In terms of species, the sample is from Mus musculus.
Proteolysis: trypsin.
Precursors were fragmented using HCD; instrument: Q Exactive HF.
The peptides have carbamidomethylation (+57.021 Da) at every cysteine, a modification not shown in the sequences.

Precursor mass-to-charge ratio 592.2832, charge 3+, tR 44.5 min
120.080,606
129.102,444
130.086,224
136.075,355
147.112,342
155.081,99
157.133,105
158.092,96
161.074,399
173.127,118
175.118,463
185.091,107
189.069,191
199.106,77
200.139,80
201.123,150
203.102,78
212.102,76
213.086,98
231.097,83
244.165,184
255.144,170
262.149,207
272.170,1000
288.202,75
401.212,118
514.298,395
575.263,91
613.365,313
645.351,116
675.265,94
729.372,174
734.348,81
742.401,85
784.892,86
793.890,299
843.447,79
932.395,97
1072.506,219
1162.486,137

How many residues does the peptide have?
15 residues.

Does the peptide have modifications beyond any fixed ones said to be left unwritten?
No.

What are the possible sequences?
GMETRPMETEVLEPR, 0.99

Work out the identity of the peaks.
{"158.09": "y1-NH3", "161.07": "a2", "175.12": "y1", "189.07": "b2", "203.10": "internal ET-CO", "213.09": "internal ET-H2O", "231.10": "internal ET", "255.14": "y2-NH3", "272.17": "y2", "401.21": "y3", "514.30": "y4", "575.26": "b5", "613.37": "y5", "729.37": "y12^2", "742.40": "y6", "784.89": "y13-H2O^2", "793.89": "y13^2", "843.45": "y7", "932.40": "b8", "1162.49": "b10"}